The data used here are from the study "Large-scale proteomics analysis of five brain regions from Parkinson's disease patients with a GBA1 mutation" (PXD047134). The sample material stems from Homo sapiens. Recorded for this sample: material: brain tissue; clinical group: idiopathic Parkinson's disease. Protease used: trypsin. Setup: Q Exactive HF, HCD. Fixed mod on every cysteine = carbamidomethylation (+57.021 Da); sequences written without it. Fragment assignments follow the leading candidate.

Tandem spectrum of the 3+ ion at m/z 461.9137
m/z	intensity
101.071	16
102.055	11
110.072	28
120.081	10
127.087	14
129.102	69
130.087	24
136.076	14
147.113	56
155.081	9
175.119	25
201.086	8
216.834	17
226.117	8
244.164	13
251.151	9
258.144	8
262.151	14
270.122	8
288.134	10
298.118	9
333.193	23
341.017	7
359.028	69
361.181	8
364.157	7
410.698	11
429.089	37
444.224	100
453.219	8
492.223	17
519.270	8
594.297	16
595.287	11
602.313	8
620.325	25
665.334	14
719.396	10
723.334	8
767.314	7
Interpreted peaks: {"y1": 147.113, "y4": 519.270, "y5": 620.325, "y6": 719.396, "b2": 251.151, "b6": 594.297, "b7": 665.334, "y1-H2O": 129.102, "y1-NH3": 130.087, "y2-H2O": 258.144, "y5-H2O": 602.313, "imm(Q)": 101.071, "imm(E)": 102.055, "imm(H)": 110.072}
Peptide: HLGTQGAVTDKEK [99%]
Chemical formula: C58H98N18O21
Calculated mass: 1382.7154 Da
Precursor mass error: +2.8 ppm
Cleavages seen: 6 of 12
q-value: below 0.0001
Protein match: IQ motif and SEC7 domain-containing protein 3 (IQSEC3, Q9UPP2)
Organism: Homo sapiens
Neutral mass: 1382.719 Da
Order taken from the database: H1-L2, G3-G6, D10-E12